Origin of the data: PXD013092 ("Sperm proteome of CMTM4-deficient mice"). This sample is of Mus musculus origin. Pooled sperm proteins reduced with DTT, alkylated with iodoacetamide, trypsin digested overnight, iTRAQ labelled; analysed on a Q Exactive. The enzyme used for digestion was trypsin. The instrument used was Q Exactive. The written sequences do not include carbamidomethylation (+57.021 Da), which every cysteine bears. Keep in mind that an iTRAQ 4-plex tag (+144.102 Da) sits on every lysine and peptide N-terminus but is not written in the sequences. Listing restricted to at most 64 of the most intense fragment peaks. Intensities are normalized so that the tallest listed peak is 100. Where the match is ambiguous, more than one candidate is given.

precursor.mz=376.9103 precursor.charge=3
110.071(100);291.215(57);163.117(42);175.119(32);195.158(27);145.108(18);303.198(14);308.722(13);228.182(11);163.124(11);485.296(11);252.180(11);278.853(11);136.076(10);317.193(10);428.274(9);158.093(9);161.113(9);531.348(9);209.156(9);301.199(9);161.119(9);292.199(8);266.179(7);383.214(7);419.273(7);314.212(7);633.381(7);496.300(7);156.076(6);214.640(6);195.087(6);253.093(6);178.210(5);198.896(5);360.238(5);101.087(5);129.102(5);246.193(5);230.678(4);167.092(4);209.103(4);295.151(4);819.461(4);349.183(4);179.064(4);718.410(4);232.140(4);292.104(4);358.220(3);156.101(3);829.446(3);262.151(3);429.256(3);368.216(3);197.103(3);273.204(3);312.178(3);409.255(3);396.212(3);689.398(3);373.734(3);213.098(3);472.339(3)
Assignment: GLGKGHK
Conf.: 0.80
Other possibilities: anything else - 0.20
Interpreted peaks: 110.071 -> imm H; 145.108 -> whole tag; 214.640 -> y2^2+; 273.204 -> y1-H2O; 291.215 -> y1; 314.212 -> b4-NH3^2+; 428.274 -> y2; 485.296 -> y3